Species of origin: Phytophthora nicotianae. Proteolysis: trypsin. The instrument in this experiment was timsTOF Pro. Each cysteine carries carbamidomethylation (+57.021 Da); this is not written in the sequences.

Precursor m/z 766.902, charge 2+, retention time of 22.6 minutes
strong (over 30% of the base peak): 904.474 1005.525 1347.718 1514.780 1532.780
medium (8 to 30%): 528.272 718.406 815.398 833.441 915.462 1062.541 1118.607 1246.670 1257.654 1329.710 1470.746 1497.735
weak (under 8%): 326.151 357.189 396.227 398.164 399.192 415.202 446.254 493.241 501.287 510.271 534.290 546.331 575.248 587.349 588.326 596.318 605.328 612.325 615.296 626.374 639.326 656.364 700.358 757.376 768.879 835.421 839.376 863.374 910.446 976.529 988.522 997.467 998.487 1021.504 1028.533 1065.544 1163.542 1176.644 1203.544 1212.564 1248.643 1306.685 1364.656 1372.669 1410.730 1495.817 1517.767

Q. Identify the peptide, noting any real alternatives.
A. NATGALTADLATNATK
Reliability: 99%

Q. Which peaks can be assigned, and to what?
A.
  326.151 b4-H2O
  398.164 b5-NH3
  510.271 b6-H2O
  528.272 b6
  534.290 y5
  605.328 y6
  700.358 b8
  718.406 y7
  815.398 b9
  833.441 y8
  904.474 y9
  1005.525 y10
  1118.607 y11
  1246.670 y13
  1329.710 y14-H2O
  1347.718 y14

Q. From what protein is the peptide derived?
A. ABC transporter B family member 2 (AM587_10013564, A0A0W8D8F5), residues 806 to 821 (shared; other genes: 10).